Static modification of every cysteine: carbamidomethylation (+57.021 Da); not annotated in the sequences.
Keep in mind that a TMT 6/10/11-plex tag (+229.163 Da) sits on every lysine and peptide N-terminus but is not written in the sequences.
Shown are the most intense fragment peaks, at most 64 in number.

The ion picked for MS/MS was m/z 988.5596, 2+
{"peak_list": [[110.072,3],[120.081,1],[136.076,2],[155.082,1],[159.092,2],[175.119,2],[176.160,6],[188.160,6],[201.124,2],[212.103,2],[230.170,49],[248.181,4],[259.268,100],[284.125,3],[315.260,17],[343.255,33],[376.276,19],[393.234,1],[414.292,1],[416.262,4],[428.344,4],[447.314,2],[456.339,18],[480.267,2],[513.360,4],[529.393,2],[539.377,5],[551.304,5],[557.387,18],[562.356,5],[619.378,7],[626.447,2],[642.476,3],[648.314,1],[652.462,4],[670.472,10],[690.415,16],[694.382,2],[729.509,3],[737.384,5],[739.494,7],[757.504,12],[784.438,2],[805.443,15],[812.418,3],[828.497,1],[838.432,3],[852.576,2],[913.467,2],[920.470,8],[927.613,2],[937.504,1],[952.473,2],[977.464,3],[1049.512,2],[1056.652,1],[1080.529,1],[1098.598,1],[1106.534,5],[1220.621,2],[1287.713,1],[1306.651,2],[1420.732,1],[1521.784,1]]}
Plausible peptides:
1. LITLSIGEN[Deamidated]DAGWK, firm, 99%
Modified residues: deamidation on N9
Elemental formula: C84[13C]8H148N18[15N]2O27
Mass error: +0.7 ppm
Share of listed intensity explained: 60%
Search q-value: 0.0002
Measured neutral mass: 1975.105 Da
Annotation:
imm. W	159.092
int(LS)	201.124
whole tag	230.170
a1	315.260
b1	343.255
y1	376.276
a2	428.344
b2	456.339
a3	529.393
b3-H2O	539.377
b3	557.387
y2	562.356
y3	619.378
a4	642.476
b4-H2O	652.462
b4	670.472
y4	690.415
a5	729.509
b5-H2O	739.494
b5	757.504
y5	805.443
b6-H2O	852.576
y6	920.470
b7	927.613
y7	1049.512
b8	1056.652
y8	1106.534
y10	1306.651

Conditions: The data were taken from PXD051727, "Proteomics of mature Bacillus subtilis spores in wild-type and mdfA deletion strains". Sample species: Bacillus subtilis PY79. The sample: strain: PY79; material: mature spores; extract: high pH reversed-phase peptide fraction; fraction: 5. Cleaved with trypsin. Acquisition was done on Orbitrap Fusion.